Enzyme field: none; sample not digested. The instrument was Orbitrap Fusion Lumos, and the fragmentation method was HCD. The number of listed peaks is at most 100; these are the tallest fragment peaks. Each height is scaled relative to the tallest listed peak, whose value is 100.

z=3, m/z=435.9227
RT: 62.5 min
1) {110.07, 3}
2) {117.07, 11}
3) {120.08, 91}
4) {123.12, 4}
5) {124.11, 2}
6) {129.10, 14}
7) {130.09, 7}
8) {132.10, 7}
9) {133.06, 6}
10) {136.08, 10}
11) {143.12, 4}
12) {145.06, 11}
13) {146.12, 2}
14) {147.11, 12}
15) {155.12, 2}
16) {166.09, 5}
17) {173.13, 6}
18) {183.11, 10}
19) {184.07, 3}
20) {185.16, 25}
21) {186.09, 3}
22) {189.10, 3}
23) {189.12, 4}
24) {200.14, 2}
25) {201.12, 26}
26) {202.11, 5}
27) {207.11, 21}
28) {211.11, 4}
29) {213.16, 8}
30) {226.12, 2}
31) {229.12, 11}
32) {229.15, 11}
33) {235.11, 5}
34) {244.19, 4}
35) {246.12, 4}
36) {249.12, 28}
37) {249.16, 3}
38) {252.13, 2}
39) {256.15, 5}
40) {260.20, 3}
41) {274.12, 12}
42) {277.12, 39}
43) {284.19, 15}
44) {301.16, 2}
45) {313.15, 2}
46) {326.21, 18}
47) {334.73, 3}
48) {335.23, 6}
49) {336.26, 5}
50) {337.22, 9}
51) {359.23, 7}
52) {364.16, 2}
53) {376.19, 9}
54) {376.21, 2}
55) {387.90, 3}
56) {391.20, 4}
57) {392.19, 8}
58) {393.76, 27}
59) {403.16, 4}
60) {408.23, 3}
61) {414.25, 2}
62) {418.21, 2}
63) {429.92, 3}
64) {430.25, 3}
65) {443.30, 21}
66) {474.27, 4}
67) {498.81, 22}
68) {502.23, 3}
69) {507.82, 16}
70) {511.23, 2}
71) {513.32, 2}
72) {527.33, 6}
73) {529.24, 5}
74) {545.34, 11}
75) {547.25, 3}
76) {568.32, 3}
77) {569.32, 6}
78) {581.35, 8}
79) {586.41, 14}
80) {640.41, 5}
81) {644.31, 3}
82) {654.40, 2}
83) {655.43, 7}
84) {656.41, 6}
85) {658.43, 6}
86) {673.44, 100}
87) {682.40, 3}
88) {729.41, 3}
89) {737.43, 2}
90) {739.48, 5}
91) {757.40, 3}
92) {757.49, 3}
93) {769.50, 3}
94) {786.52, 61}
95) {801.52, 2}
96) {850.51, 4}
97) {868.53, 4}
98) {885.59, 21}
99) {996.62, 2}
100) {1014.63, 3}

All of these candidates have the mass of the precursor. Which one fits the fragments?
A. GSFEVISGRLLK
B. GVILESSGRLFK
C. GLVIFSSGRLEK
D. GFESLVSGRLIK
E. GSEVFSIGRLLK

Answer: A

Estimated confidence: 99%
Peaks accounted for:
147.11 y1
260.20 y2
586.41 y5
673.44 y6
337.22 y6^2+
786.52 y7
393.76 y7^2+
885.59 y8
443.30 y8^2+
1014.63 y9
507.82 y9^2+
581.35 y10^2+
387.90 y10^3+
145.06 b2
129.10 y1-18
130.09 y1-17
655.43 y6-18
656.41 y6-17
769.50 y7-17
996.62 y9-18
498.81 y9-18^2+
274.12 b3-18
403.16 b4-18
502.23 b5-18
117.07 a2
429.92 p-18^3+
173.13 int(IS-28)
183.11 int(IS-18)
185.16 int(VI-28)
201.12 int(IS)
207.11 int(SF-28)
211.11 int(EV-18)
213.16 int(VI)
229.12 int(EV)
235.11 int(SF)
249.12 int(FE-28)
277.12 int(FE)
301.16 int(SGR)
376.19 int(FEV)
414.25 int(ISGR)
120.08 immonium F
430.25 p-18^3+ isotope